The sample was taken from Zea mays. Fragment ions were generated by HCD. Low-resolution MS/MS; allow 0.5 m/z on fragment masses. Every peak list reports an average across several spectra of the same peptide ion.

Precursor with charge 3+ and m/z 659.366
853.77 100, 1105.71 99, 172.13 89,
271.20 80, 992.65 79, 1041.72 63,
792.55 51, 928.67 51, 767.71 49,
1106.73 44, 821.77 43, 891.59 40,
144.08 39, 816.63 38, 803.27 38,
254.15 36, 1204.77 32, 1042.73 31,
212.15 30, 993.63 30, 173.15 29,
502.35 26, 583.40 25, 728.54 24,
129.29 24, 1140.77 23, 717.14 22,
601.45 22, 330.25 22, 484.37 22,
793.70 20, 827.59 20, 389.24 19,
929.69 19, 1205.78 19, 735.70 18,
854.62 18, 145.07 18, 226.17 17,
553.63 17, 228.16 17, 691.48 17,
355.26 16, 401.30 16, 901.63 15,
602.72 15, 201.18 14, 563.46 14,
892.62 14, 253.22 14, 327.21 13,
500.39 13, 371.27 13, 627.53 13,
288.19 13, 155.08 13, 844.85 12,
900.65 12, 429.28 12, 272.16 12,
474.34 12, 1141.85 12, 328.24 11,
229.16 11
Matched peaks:
144.08	a2
155.08	b2-NH3
172.13	b2
253.22	b3-H2O
254.15	b3-NH3
271.20	b3
355.26	b4-NH3
553.63	y9++
563.46	y4
602.72	y16+++ or y10++
691.48	y5
717.14	y12++
767.71	y13++
792.55	y6
793.70	y6 isotope
803.27	y14++
853.77	y15++
891.59	y7
892.62	y7 isotope
992.65	y8
993.63	y8 isotope
1105.71	y9
1106.73	y9 isotope
1204.77	y10
1205.78	y10 isotope
Best match: NGVTATDLVLTVTQM[+15.9949]LRK
Confidence in the match: firm
Calculated mass: 1975.0772 Da
Explained intensity: 54%
Backbone bonds with an ion: 12 of 17
Order not fixed by the main ion series: N1-G2, D7-L8, M15-K18